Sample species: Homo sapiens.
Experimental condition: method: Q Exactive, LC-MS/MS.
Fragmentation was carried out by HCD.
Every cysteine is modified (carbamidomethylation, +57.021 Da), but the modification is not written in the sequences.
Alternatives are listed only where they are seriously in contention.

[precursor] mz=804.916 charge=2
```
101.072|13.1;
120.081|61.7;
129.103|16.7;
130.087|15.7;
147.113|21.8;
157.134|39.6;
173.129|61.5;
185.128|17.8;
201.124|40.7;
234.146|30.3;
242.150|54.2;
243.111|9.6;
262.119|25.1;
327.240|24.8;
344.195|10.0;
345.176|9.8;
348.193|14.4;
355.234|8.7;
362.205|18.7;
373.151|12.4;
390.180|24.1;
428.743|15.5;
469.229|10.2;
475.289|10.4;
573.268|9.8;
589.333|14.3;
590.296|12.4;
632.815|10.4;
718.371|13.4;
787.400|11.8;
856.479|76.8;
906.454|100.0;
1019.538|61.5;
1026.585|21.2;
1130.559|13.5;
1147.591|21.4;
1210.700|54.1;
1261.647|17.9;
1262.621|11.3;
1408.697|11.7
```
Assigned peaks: 147.113 y_1, 234.146 y_2, 362.205 y_3, 475.289 y_4, 589.333 y_5, 718.371 y_6, 906.454 y_8, 1019.538 y_9, 1147.591 y_10, 1261.647 y_11, 1408.697 y_12, 201.124 b_2, 348.193 b_3, 590.296 b_5, 129.103 y_1-H2O, 130.087 y_1-NH3, 344.195 y_3-H2O, 345.176 y_3-NH3, 1130.559 y_10-NH3, 573.268 b_5-NH3, 787.400 b_7-NH3, 173.129 a_2, 242.150 int(QL), 243.111 int(NQ), 262.119 int(FN), 390.180 int(FNQ), 101.072 immonium Q, 120.081 immonium F
Peptide matches:
  SIFNQLTSENLQSK: 0.99
Modifications: none | Molecular formula: C69H113N19O25 | Bonds covered: 11 of 13 | Organism: Homo sapiens | Precursor neutral mass: 1607.817 Da | Order not shown by the fragments: S1-I2, T7-S8